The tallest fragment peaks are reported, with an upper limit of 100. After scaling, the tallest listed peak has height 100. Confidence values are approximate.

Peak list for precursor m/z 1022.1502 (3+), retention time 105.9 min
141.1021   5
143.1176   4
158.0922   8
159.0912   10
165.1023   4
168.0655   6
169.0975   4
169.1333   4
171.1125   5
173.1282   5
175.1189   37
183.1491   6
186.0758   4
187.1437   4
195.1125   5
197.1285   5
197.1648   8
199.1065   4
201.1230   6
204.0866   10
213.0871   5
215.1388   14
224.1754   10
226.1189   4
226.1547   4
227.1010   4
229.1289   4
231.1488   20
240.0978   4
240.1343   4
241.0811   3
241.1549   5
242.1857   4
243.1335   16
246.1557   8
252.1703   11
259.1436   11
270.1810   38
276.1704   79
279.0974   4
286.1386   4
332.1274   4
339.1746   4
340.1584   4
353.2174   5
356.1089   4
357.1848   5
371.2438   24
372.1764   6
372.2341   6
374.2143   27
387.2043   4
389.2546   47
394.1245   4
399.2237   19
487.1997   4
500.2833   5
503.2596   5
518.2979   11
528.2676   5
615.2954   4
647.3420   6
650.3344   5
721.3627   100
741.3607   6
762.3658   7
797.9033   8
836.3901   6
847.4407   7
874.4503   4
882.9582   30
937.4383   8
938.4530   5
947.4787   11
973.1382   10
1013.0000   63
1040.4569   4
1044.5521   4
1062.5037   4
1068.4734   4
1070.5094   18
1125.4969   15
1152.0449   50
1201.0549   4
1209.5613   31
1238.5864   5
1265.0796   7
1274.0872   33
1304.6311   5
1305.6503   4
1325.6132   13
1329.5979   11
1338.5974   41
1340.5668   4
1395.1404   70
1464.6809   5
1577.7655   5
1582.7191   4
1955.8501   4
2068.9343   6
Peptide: FKLEEDYDMEAVLRSLGMTDAFEQAR (high, 99%)
Modifications: none | Elemental formula: C133H206N34O45S2 | Calculated monoisotopic mass: 3063.4318 Da | Mass error: -1.0 ppm | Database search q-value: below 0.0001 | Source protein: Serpin B6 (SERPINB6, A0A9L0SEM8) | Residues: 383-408 | Organism: Equus caballus | Stretches of unproven order: F1-K2, A21-F22
Explained peaks: 721.3627 y6 | 276.1704 b2 | 1395.1404 y24 2+ | 1013.0000 y18 2+ | 1152.0449 y20 2+ | 389.2546 b3 | 1338.5974 y23 2+ | 175.1189 y1 | 1274.0872 y22 2+ | 1209.5613 y21 2+ | 882.9582 y16 2+ | 374.2143 y3 | 371.2438 b3-H2O | 1070.5094 y19 2+ | 243.1335 int. LE | 1125.4969 y10 | 215.1388 int. LE-CO | 1325.6132 y12 | 947.4787 y17 2+ | 1329.5979 y23-H2O 2+ | 518.2979 b4 | 259.1436 b2-NH3 | 158.0922 y1-NH3 | 937.4383 y8 | 246.1557 y2 | 797.9033 y14 2+ | 1265.0796 y22-H2O 2+ | 762.3658 b6 | 847.4407 y15 2+ | 836.3901 y7 | 372.1764 int. LEE | 201.1230 int. SL | 647.3420 b5 | 741.3607 y13 2+ | 500.2833 b4-H2O | 1464.6809 y13-NH3 | 1238.5864 y11 | 1577.7655 y14-NH3 | 173.1282 int. SL-CO | 503.2596 y4 | 357.1848 y3-NH3 | 171.1125 int. AV | 242.1857 int. KL | 1201.0549 y21-NH3 2+ | 394.1245 int. DYD | 1040.4569 b8 | 279.0974 int. DY | 1068.4734 y9 | 487.1997 int. LEED | 332.1274 int. MEA | 229.1289 y2-NH3 | 874.4503 y16-NH3 2+ | 143.1176 int. AV-CO

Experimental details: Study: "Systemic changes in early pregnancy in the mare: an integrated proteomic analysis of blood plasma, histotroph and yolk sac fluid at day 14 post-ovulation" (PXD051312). Source species: Equus caballus. The proteins were cleaved with trypsin. How were the ions fragmented? By HCD.